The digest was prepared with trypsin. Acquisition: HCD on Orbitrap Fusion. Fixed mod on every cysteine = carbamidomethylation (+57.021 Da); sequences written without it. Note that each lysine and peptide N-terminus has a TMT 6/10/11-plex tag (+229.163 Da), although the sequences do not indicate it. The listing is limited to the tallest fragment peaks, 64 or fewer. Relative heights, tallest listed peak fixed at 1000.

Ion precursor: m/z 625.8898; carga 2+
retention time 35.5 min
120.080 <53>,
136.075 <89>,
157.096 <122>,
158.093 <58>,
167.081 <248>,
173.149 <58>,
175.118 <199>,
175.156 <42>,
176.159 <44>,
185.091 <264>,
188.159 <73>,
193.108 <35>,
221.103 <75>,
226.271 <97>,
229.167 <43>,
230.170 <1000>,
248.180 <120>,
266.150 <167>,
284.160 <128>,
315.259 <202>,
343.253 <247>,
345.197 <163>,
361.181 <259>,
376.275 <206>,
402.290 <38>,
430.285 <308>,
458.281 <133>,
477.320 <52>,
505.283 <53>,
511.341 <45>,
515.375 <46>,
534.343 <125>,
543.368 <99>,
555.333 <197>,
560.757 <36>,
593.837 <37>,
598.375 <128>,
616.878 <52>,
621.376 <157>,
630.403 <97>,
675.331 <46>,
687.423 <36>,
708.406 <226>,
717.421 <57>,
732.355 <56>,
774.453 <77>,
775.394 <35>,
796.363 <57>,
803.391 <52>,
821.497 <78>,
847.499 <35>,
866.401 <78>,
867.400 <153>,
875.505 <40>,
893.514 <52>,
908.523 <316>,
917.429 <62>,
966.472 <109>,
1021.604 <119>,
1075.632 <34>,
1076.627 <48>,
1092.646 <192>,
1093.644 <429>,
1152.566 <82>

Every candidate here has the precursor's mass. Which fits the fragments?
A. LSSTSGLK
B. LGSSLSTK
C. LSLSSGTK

Choose C, LSLSSGTK. For the b and y ions, the match counts are 6 for A, 7 for B and 13 for C.

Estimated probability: 99%
Assigned peaks: cleaved tag 230.170 | a1 315.259 | b1 343.253 | y1 376.275 | a2 402.290 | b2 430.285 | y2 477.320 | a3 515.375 | y3 534.343 | b3 543.368 | precursor-H2O++ 616.878 | y4 621.376 | b4 630.403 | y5 708.406 | b6 774.453 | y6 821.497 | b7 875.505 | y7 908.523